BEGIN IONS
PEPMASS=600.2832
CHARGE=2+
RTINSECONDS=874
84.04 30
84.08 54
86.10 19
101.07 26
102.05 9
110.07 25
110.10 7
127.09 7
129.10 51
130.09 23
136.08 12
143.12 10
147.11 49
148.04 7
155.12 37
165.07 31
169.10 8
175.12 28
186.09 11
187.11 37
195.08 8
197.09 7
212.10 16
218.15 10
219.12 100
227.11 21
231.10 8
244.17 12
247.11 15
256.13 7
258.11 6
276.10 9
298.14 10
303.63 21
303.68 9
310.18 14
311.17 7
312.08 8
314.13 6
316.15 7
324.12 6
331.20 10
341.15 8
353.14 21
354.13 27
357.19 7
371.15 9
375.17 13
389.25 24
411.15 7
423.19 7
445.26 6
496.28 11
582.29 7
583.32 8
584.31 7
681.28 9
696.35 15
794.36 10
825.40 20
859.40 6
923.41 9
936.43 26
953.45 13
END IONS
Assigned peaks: 147.11 = y1 | 310.18 = y2 | 496.28 = y3 | 696.35 = y5 | 825.40 = y6 | 953.45 = y7 | 247.11 = b2 | 375.17 = b3 | 129.10 = y1-H2O | 130.09 = y1-NH3 | 936.43 = y7-NH3 | 311.17 = b3-CH4SO | 219.12 = a2 | 84.04 = imm(E-H2O) | 84.08 = imm(K-NH3) | 101.07 = imm(Q) | 102.05 = imm(E) | 136.08 = imm(Y)
Proposed sequence: M[Oxidation]VQEAEK[Carboxymethyl]YK
Confidence in the match: favoured

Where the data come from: Organisms in this study: Caenorhabditis elegans and Homo sapiens. The protein sample was treated with trypsin for digestion. Setup: Q Exactive HF, HCD.